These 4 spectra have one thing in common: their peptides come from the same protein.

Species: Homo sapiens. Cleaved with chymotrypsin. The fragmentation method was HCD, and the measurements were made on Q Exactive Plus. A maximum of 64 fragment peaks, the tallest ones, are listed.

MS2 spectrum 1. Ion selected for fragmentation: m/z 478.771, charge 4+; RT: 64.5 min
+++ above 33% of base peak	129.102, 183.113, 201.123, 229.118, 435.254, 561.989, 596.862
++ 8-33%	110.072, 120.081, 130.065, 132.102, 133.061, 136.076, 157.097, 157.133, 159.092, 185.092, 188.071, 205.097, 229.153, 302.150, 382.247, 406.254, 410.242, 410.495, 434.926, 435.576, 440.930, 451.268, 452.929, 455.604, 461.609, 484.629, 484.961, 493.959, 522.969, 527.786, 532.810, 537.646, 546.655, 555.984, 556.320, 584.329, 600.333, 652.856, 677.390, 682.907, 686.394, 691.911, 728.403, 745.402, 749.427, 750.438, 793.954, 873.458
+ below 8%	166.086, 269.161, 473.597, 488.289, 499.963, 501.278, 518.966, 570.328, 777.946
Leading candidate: LDPSKEIKKQIRSSPW
ID confidence: almost certain, 99%
Peak identities:
159.092 W immonium
201.123 a2
205.097 y1
229.118 b2
302.150 y2
501.278 y8++
537.646 b14+++
556.320 y9-H2O++
561.989 y14+++
600.333 y15+++
677.390 y11-H2O++
686.394 y11++
745.402 y6
750.438 y12++
793.954 y13++
873.458 y7

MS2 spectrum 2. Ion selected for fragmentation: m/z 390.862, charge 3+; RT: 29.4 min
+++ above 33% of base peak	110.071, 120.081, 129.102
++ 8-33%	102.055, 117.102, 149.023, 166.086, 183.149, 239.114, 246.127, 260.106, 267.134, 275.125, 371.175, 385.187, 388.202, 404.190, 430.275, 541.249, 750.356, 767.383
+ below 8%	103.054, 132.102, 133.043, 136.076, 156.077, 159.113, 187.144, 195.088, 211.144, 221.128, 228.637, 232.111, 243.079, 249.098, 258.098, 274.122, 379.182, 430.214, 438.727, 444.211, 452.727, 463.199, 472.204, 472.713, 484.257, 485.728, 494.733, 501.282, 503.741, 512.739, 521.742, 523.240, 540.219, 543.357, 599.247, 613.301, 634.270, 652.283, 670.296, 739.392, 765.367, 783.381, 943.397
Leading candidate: KVC[+57.0215]IEHHTF
ID confidence: almost certain, 99%
Peak identities:
102.055 E immonium
110.071 H immonium
120.081 F immonium
133.043 C(cam) immonium
166.086 y1
211.144 b2-NH3
232.111 internal VC[+57.0215]-CO
239.114 internal HT
246.127 internal C[+57.0215]I-CO
260.106 internal VC[+57.0215]
267.134 y2
274.122 internal C[+57.0215]I
275.125 internal HH
371.175 b3-NH3
385.187 parent-NH3+++
388.202 b3
404.190 y3
444.211 b7-NH3++
452.727 b7++
463.199 y7-H2O++
472.204 y7++
484.257 b4-NH3
494.733 b8-NH3++
501.282 b4
512.739 y8-H2O++
521.742 y8++
523.240 y4-H2O
540.219 internal C[+57.0215]IEH
541.249 y4
613.301 b5-NH3
652.283 y5-H2O
670.296 y5
739.392 a6
750.356 b6-NH3
765.367 y6-H2O
767.383 b6
783.381 y6
943.397 y7

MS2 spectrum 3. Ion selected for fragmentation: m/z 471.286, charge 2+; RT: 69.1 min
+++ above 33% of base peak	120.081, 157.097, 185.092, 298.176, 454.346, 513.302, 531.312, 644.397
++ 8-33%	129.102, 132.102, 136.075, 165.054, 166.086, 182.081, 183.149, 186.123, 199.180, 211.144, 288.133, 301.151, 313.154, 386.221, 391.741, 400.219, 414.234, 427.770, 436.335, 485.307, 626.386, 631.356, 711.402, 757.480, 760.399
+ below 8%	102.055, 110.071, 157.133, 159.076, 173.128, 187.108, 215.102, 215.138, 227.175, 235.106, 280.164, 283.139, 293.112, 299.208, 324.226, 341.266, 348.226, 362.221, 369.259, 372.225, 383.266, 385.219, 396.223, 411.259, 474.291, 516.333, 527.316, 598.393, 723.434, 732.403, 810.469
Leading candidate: SPIIGKDVL
ID confidence: almost certain, 99%
Peak identities:
132.102 y1
157.097 a2
185.092 b2
280.164 b3-H2O
298.176 b3
299.208 internal IGK
301.151 internal GKD
324.226 internal PII
383.266 a4
400.219 internal GKDV
411.259 b4
414.234 internal IGKD
427.770 y8++
474.291 y4
513.302 y5-H2O
531.312 y5
626.386 y6-H2O
644.397 y6
711.402 b7
757.480 y7
810.469 b8

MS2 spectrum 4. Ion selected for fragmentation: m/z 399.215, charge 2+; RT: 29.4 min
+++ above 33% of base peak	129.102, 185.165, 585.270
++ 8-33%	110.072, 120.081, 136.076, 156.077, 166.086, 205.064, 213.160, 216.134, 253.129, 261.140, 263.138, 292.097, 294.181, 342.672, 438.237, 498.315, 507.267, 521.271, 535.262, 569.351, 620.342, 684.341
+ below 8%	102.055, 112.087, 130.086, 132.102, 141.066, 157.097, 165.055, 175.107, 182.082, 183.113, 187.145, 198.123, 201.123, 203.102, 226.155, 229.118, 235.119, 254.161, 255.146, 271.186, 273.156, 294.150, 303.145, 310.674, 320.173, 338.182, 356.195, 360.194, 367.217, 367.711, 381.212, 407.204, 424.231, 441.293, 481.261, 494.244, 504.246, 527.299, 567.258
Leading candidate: LVM[+15.9949]GSKF
ID confidence: almost certain, 99%
Peak identities:
120.081 F immonium
166.086 y1
185.165 a2
198.123 internal SK-H2O
205.064 internal M[+15.9949]G
213.160 b2
216.134 internal SK
255.146 internal GSK-H2O
273.156 internal GSK
292.097 internal M[+15.9949]GS
294.181 y2
310.674 y6-CH4SO++
342.672 y6++
360.194 b3
367.217 parent-CH4SO++
381.212 y3
438.237 y4
504.246 b5
521.271 y5-CH4SO
567.258 y5-H2O
585.270 y5
620.342 y6-CH4SO
684.341 y6

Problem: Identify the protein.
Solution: Band 4.1-like protein 1 (EPB41L1, Q9H4G0).

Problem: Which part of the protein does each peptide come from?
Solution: LDPSKEIKKQIRSSPW (152-167), KVCIEHHTF (365-373), LVMGSKF (387-393), SPIIGKDVL (784-792).

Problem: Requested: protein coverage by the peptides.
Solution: Of the 881 residues in the protein, the peptides cover 41, or 5%.